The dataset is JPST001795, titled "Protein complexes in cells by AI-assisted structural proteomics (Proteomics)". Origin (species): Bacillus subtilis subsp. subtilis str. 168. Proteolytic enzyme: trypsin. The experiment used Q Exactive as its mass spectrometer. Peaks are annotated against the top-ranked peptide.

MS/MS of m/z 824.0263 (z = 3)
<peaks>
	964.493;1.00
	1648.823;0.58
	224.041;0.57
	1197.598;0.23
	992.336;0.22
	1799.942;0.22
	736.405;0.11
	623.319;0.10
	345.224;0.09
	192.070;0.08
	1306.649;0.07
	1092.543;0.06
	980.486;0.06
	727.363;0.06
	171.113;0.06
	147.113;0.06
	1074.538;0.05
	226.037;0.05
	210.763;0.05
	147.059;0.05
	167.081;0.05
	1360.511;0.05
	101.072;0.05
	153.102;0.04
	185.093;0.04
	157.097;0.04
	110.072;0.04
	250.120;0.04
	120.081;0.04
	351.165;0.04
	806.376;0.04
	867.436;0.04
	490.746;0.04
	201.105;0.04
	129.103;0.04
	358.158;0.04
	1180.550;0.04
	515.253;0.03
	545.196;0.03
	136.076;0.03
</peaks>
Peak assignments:
345.224  y3+ +AVR
623.319  y5+ +YD
736.405  y6+ +L
867.436  y7+ +M
964.493  y8+ +P
1092.543  y9+ +Q
358.158  b3+ +YGH
992.336  b8+
545.196  b9++ +P
1074.538  y9-H2O+
1360.511  b12-H2O+
157.097  internal PS-CO
167.081  internal PS-H2O
171.113  internal AV
185.093  internal PS
101.072  imm. Q
110.072  imm. H
136.076  imm. Y
Best candidate: YGHNEM(ox)DEPSTTQPMLYDAVR
P(correct): 90%
Modified residues: oxidation on M6; Formula: C104H156N28O38S2; Intensity explained: 46%; Bond coverage: 9 of 20; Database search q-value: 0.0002; Source protein: 2-oxoglutarate dehydrogenase E1 component (odhA, P23129); Position in protein: 463-483; Organism: Bacillus subtilis; Residues whose order the peaks leave open: Y1-H3, N4-E8, S10-T12, Y17-D18, A19-R21